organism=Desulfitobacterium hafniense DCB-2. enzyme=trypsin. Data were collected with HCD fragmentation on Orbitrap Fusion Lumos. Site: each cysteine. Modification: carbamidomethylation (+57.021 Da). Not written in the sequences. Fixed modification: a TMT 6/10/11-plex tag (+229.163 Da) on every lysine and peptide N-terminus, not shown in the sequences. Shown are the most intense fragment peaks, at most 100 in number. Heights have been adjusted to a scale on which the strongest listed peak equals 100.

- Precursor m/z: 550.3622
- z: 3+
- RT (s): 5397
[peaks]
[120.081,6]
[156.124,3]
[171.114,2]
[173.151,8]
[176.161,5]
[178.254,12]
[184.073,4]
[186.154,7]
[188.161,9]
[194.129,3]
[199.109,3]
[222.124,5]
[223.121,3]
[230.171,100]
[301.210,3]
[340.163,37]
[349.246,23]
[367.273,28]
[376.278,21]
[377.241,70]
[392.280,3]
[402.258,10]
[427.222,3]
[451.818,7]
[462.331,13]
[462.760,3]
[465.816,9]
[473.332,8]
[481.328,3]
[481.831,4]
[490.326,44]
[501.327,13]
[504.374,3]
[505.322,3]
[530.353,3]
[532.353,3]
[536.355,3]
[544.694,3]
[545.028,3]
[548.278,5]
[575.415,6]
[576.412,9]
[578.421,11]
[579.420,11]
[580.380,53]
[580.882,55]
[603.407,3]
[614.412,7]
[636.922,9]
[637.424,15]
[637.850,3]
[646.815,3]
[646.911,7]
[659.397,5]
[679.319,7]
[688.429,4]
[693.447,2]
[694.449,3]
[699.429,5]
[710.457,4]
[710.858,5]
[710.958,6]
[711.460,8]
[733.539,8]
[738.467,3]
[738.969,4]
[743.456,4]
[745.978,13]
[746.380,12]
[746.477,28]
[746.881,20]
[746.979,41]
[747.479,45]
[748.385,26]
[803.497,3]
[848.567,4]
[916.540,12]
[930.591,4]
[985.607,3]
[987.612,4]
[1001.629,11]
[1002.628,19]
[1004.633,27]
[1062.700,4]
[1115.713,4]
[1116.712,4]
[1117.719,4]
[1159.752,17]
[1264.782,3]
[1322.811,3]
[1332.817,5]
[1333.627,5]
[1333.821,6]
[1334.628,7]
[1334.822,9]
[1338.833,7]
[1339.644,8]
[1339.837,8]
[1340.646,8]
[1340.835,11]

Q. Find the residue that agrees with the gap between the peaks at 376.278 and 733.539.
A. With a residue mass of 357.258, lysine (K) with a TMT 6/10/11-plex tag matches the gap of 357.261.

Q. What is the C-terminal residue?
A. Lysine [K].

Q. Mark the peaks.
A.
376.278  y_1
733.539  y_2
367.273  y_2++
848.567  y_3
481.328  y_4++
1062.700  y_5
1159.752  y_6
580.380  y_6++
636.922  y_7++
377.241  b_1
490.326  b_2
688.429  b_4
916.540  b_6
349.246  a_1
462.331  a_2
427.222  int PTLD
120.081  immonium F
230.171  tag ion
481.831  y_4++ isotope
580.882  y_6++ isotope

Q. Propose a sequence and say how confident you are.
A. FIPTLDKK, 99%

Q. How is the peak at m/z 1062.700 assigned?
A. m/z 1062.700, ion y_5, the last 5 residues (TLDKK), charge 1+.